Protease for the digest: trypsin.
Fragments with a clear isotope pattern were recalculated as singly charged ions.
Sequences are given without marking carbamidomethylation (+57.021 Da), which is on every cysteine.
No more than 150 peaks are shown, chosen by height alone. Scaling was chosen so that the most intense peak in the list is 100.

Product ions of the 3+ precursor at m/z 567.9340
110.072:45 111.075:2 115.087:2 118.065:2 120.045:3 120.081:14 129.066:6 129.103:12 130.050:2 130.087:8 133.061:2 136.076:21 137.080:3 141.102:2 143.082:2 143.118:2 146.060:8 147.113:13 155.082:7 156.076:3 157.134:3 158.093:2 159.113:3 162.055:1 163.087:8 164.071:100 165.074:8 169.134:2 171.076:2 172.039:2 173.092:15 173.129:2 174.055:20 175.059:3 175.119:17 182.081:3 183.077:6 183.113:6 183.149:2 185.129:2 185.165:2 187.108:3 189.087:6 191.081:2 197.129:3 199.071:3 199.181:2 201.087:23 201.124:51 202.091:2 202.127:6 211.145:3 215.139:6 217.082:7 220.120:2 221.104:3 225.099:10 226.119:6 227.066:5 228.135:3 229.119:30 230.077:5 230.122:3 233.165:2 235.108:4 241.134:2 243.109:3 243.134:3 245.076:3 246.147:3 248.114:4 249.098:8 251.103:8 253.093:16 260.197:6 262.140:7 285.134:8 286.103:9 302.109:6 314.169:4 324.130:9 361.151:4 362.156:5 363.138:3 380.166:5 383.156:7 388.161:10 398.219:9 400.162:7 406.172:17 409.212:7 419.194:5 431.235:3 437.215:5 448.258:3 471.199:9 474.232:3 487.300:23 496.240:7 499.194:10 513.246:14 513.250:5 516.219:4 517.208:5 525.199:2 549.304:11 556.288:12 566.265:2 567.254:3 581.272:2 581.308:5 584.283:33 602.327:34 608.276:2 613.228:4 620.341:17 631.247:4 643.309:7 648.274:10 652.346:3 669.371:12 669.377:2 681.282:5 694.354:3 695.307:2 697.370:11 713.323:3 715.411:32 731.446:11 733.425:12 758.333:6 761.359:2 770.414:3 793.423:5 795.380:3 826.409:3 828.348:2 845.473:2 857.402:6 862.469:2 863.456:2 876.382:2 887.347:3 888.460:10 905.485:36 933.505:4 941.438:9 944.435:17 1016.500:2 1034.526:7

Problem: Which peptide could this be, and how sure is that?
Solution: IFHDAIEDLNQHSY
Chance of being right: 99%
Other possibilities: none

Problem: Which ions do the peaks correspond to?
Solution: 164.071 = y1-H2O, 110.072 = imm H, 584.283 = b5, 136.076 = imm Y, 406.172 = y3, 513.246 = b4, 120.081 = imm F, 556.288 = a5, 669.371 = a6, 697.370 = b6, 648.274 = y5, 388.161 = y3-H2O, 941.438 = b8, 398.219 = b3, 324.130 = internal HDA, 471.199 = internal FHDA, 251.103 = y2-H2O, 165.074 = y1-H2O iso1, 400.162 = internal FHD, 517.208 = y4-NH3, 437.215 = internal HDAI, 380.166 = internal NQH, 516.219 = y4-H2O, 314.169 = internal AIE, 631.247 = y5-NH3, 182.081 = y1, 826.409 = b7, 137.080 = imm Y iso1, 233.165 = a2, 111.075 = imm H iso1, 761.359 = y6, 876.382 = y7

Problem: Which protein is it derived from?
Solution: PiRNA biogenesis protein EXD1 (LOC118263290, A0A9R0EA75, Spodoptera frugiperda), residues 100 to 113.